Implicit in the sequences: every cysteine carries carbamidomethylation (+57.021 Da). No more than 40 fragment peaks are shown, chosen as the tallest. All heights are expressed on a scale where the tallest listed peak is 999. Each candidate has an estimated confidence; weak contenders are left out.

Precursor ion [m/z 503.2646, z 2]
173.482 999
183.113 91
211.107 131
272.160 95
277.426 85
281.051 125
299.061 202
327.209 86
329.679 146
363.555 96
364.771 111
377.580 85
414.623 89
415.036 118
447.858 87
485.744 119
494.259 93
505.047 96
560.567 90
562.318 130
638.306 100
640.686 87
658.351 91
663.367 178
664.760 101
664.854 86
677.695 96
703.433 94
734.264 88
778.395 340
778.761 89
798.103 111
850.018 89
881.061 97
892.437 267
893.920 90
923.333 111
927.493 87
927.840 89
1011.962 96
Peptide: LNDTTNLSK
How sure: near certain
Formula: C41H72N12O17; Calculated monoisotopic mass: 1004.5138 Da; Bonds covered: 4 of 8; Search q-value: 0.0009; Protein match: Uncharacterized protein (CHLRE_04g213050v5, A0A2K3DTX5); Neutral mass: 1004.515 Da; Order taken from the database: T5-K9
What each peak is: 211.107: b2-NH3+, 494.259: precursor-H2O++, 562.318: y5+, 663.367: y6+, 778.395: y7+, 892.437: y8+

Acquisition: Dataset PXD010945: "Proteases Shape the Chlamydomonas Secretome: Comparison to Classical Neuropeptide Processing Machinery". The sample was prepared from Chlamydomonas reinhardtii. The digestion used trypsin. Instrument and fragmentation method: Orbitrap Fusion, HCD.